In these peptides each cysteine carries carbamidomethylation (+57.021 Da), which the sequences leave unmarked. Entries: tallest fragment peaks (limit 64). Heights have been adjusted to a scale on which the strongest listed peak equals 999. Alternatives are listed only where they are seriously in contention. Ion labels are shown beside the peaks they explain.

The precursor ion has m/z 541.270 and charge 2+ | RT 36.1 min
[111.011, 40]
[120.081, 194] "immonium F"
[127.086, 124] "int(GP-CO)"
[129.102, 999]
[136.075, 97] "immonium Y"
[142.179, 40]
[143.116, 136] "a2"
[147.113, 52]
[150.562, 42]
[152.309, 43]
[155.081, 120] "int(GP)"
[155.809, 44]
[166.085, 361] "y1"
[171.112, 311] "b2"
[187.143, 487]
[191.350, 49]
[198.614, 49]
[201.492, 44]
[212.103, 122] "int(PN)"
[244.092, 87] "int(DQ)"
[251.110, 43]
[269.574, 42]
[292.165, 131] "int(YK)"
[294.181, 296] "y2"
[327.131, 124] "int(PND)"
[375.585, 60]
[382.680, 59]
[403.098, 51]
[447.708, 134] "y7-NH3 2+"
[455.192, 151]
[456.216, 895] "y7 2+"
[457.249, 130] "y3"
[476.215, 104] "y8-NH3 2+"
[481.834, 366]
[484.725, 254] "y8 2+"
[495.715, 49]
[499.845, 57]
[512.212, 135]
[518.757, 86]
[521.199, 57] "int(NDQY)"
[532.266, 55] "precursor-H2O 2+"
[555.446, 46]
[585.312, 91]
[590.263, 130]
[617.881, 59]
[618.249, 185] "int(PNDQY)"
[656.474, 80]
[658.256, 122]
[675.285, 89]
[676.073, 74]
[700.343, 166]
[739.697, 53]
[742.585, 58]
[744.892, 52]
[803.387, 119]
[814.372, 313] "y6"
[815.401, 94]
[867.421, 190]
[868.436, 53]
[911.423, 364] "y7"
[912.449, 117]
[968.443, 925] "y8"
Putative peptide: LGPNDQYKF
Assignment confidence: 0.99
Close rivals: none
Mods: none
Formula: C50H72N12O15
Bonds covered: 6 of 8
Species: Homo sapiens
Residues whose order the peaks leave open: N4-Q6

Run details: Origin (species): Homo sapiens. Peptide fragmentation: HCD.